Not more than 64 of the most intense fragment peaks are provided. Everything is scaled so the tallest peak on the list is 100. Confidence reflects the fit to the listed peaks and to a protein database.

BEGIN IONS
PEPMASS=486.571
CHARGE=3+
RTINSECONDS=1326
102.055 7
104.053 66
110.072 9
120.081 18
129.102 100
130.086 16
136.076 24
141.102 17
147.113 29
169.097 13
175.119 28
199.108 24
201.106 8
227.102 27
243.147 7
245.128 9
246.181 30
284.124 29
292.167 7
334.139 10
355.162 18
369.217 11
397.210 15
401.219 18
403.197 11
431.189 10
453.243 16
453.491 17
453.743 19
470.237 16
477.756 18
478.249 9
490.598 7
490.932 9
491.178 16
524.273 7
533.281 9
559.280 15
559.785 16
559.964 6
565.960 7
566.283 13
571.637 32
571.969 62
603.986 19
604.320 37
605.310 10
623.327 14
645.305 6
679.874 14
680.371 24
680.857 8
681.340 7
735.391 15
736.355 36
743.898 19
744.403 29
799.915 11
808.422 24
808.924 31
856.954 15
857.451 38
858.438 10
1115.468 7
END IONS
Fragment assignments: y1 +K (147.113) | y2 +V (246.181) | y4 +YD (524.273) | y6 +PD (736.355) | y10(2+) (645.305) | b2 +PA (169.097) | b3 +D (284.124) | b4 +F (431.189) | y1-H2O (129.102) | y1-NH3 (130.086) | a2 (141.102) | a4 (403.197) | imm. F (120.081) | imm. Y (136.076)
Possible identities:
* PADFYKPDYDVK (confidence 0.99)
Modified residues: none
Elemental formula: C69H96N14O21
Protein: beta-galactosidase (Amuc_0824, B2UQC2)
Organism: Akkermansia muciniphila
Stretches of unproven order: P1-A2, Y5-K6, P7-D8, Y9-D10

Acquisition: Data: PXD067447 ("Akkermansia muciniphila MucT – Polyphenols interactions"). Source organism: Akkermansia muciniphila ATCC BAA-835. Recorded for this sample: strain: MucT (ATCC BAA-835); material: cells; medium: basal medium; treatment: vehicle control; time: 12 h. Proteins were cut into peptides with trypsin. Acquisition details: instrument Orbitrap Exploris 480, fragmentation HCD.